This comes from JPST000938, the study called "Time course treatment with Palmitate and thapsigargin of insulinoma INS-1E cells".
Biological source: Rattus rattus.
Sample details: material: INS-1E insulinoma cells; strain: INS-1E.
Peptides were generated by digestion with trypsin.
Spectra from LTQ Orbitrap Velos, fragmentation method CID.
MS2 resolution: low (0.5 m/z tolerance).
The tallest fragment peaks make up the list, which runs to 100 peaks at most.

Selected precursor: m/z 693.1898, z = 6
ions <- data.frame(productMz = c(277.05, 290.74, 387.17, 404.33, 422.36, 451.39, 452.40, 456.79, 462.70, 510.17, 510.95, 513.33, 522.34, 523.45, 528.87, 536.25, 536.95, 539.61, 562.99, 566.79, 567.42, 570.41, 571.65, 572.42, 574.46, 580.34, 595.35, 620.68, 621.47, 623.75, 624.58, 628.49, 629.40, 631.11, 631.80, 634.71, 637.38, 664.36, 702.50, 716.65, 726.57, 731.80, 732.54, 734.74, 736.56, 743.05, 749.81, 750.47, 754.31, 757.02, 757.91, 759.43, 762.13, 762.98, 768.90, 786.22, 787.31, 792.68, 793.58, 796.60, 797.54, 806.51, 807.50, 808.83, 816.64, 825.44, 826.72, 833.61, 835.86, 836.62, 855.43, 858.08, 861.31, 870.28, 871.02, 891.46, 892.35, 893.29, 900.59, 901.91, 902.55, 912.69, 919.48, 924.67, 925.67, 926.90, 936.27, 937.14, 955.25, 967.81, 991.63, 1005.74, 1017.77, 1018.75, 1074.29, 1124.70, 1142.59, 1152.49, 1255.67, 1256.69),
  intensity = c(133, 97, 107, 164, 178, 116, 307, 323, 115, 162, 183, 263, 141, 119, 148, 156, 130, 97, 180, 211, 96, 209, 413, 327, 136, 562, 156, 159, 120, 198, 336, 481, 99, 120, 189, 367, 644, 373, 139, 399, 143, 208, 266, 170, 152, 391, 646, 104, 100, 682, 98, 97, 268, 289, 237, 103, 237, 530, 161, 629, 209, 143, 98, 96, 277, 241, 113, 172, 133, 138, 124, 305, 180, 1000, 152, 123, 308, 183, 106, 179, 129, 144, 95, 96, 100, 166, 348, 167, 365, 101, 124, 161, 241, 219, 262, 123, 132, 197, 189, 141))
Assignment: [+304.2054]-FQSSAVM[+15.9949]ALQEASEAYLVGLFEDTNLC[+57.0215]AIH[+15.9949]AK[+304.2054]
Confidence: 70%
Next best: other, 30%
Observed mass: 4153.095 Da
Explained peaks: [(451.39, "y1"), (452.40, "b1"), (522.34, "y2"), (580.34, "b2"), (754.31, "b4"), (796.60, "y11++"), (825.44, "b5"), (858.08, "y20+++"), (924.67, "b6 or y22+++"), (955.25, "y14++"), (1017.77, "b16++"), (1074.29, "b17++"), (1142.59, "b8 or y17++"), (1255.67, "b9"), (1256.69, "b9 iso1")]